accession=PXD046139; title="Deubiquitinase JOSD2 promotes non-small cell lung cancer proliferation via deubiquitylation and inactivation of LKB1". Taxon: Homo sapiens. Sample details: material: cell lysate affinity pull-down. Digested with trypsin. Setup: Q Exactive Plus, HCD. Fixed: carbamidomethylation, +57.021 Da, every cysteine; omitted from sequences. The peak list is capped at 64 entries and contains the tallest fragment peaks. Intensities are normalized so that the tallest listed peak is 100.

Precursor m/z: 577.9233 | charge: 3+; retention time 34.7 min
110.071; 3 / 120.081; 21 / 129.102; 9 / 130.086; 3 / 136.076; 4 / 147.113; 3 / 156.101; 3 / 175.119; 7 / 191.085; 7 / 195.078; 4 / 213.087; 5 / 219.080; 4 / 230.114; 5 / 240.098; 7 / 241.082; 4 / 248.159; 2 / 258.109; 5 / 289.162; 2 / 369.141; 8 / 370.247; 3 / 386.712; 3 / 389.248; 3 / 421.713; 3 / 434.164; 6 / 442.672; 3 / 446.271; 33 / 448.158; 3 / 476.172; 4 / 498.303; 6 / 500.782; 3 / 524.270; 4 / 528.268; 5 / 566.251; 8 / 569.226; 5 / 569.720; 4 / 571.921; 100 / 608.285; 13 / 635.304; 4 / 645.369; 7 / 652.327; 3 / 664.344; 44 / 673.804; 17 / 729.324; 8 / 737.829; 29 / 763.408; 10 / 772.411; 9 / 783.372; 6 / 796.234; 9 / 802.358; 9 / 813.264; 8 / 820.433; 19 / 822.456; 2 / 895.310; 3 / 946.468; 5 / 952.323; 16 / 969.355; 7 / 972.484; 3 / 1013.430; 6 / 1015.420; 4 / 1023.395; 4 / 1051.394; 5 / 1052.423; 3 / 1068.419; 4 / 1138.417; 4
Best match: no reliable match